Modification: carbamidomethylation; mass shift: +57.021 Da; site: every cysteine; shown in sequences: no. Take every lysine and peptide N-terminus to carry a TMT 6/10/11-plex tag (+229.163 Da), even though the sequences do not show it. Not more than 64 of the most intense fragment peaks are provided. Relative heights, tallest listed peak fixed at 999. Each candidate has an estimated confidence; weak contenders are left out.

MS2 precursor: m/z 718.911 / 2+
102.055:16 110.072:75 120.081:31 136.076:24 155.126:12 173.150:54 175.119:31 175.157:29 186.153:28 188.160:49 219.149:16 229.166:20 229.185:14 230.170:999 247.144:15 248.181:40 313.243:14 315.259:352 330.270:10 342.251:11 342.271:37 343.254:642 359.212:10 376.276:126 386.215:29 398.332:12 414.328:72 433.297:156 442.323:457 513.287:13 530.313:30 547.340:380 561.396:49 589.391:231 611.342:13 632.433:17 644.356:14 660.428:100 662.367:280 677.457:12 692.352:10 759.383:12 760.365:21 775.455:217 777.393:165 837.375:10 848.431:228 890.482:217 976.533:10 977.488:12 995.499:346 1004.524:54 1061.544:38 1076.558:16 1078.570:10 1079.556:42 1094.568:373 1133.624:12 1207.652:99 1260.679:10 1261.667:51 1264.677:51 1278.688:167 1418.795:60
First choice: IVFADDNGK
P(correct): 99%
Molecular formula: C59[13C]8H107N13[15N]2O19
Share of listed intensity explained: 84%
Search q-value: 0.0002
Source protein: Oxygen sensor histidine kinase NreB (nreB, Q931F6)
Location: 24-32
Taxon: Staphylococcus aureus
Precursor neutral mass: 1435.807 Da
Annotated peaks: y1 at 376.276; y2 at 433.297; y3 at 547.340; y4 at 662.367; y5 at 777.393; y6 at 848.431; y7 at 995.499; y8 at 1094.568; b1 at 343.254; b2 at 442.323; b3 at 589.391; b4 at 660.428; b5 at 775.455; b6 at 890.482; b7 at 1004.524; b8 at 1061.544; y3-NH3 at 530.313; y4-H2O at 644.356; y5-H2O at 759.383; y5-NH3 at 760.365; y7-H2O at 977.488; y8-H2O at 1076.558; a1 at 315.259; a2 at 414.328; a3 at 561.396; a4 at 632.433; a7 at 976.533; int(VF-CO) at 219.149; int(VF) at 247.144; Imm-F at 120.081; tag ion at 230.170

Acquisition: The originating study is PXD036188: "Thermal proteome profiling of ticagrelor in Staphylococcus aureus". Taxonomy: Staphylococcus aureus. Sample conditions: tmt mix: ticagrelor doses and temperatures (2D thermal proteome profiling). Digestion protease: trypsin. The instrument used was Q Exactive.